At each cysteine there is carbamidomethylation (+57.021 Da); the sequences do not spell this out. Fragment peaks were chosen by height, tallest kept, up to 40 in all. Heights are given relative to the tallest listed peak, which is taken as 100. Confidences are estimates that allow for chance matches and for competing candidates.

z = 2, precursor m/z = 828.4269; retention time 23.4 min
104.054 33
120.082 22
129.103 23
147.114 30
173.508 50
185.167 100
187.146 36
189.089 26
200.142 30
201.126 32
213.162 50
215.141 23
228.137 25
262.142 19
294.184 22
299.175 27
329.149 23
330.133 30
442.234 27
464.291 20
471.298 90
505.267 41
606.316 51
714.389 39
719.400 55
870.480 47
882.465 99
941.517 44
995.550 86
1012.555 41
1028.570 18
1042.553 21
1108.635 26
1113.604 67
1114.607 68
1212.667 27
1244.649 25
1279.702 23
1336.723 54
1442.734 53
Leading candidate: STMGGNLLYLTGSVDK
Est. probability: 0.99
PTMs: none | Monoisotopic mass: 1654.8236 Da | Precursor mass error: +9.4 ppm | Protein match: Eukaryotic peptide chain release factor GTP-binding subunit (SUP35, P05453) | Measured neutral mass: 1654.839 Da
Annotation:
104.05 immonium M
129.10 y1-H2O
147.11 y1
189.09 b2
262.14 y2
505.27 y5
606.32 y6
719.40 y7
882.47 y8
995.55 y9
1108.64 y10
1279.70 y12
1336.72 y13

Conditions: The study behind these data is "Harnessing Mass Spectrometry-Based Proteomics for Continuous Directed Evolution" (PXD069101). In terms of species, the sample is from Saccharomyces cerevisiae. Experimental condition: method: nano C18 LC, Orbitrap Fusion DDA, label-free. Enzymatic digestion was performed using trypsin. The spectra were recorded with HCD fragmentation.